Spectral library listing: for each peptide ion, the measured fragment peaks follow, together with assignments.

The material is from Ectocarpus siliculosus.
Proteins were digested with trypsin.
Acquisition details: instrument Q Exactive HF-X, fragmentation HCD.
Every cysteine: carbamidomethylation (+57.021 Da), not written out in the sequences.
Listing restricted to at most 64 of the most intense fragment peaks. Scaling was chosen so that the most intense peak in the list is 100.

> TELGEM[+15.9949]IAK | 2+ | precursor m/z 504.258
[70.066, 8] [72.082, 51]
[74.061, 11](a1) [84.045, 6](Imm-E-H2O)
[84.081, 13](Imm-K-NH3) [86.097, 74](Imm-L/I)
[88.040, 4] [101.072, 6]
[102.056, 8](Imm-E) [102.092, 14]
[110.072, 6] [120.081, 8]
[129.103, 28](y1-H2O) [130.086, 9](y1-NH3)
[131.082, 5] [136.062, 13]
[136.076, 13] [140.071, 10]
[147.113, 17](y1) [149.045, 11]
[157.134, 5] [159.077, 9]
[167.056, 16] [168.068, 9]
[175.119, 8] [185.092, 11]
[185.128, 6] [185.165, 100]
[197.128, 6] [200.139, 13](y2-H2O)
[203.103, 85](a2) [210.025, 4]
[213.086, 5](b2-H2O) [213.160, 43]
[218.150, 9](y2) [231.098, 71](b2)
[262.140, 6] [263.140, 6]
[282.051, 5] [299.062, 24]
[300.062, 24] [301.061, 6]
[331.231, 6](y3) [334.107, 7](internal GEM[+15.9949])
[345.977, 6] [360.028, 5]
[416.037, 13] [447.196, 5]
[478.273, 6](y4) [532.277, 5]
[600.334, 12](y6-CH4SO) [635.346, 5]
[636.351, 6] [641.290, 6]
[664.333, 27](y6) [713.420, 25](y7-CH4SO)
[722.377, 13] [723.379, 19]
[776.398, 4] [777.418, 30](y7)
[792.412, 6] [793.414, 30]
[794.415, 59] [907.496, 10]
Match probability: 99%

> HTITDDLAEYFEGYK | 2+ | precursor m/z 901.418
[129.103, 49](y1-H2O) [130.087, 21](y1-NH3)
[136.076, 72](Imm-Y) [147.113, 47](y1)
[159.091, 16] [166.098, 14]
[169.134, 17] [175.119, 20]
[187.145, 16] [195.088, 19]
[197.129, 26] [199.109, 17]
[202.107, 12] [211.119, 14](a2)
[212.103, 34] [239.114, 100](b2)
[244.167, 17] [290.161, 16]
[298.175, 17] [300.120, 15]
[311.172, 17] [352.198, 13](b3)
[367.199, 32](y3) [388.230, 12]
[488.237, 16] [496.239, 17](y4)
[643.310, 20](y5) [673.356, 16]
[752.889, 35] [782.483, 12]
[798.413, 27] [806.375, 24](y6)
[837.409, 17] [839.520, 29]
[840.506, 12] [857.473, 17]
[892.416, 67](prec-H2O²⁺) [908.439, 13]
[935.418, 17](y7) [937.541, 25]
[968.557, 17] [996.461, 19](b9)
[1006.452, 20](y8) [1007.487, 25]
[1008.517, 21] [1009.508, 14]
[1086.530, 16] [1107.564, 13]
[1115.627, 24] [1116.603, 14]
[1119.531, 19](y9) [1159.537, 24](b10)
[1193.595, 13] [1194.610, 30]
[1213.581, 12] [1234.556, 12](y10)
[1371.646, 12] [1443.622, 14]
[1450.652, 25](y12) [1504.780, 26]
[1563.730, 33](y13) [1565.702, 14]
[1664.776, 17](y14) [1665.766, 19](y14+i)
Match probability: 99%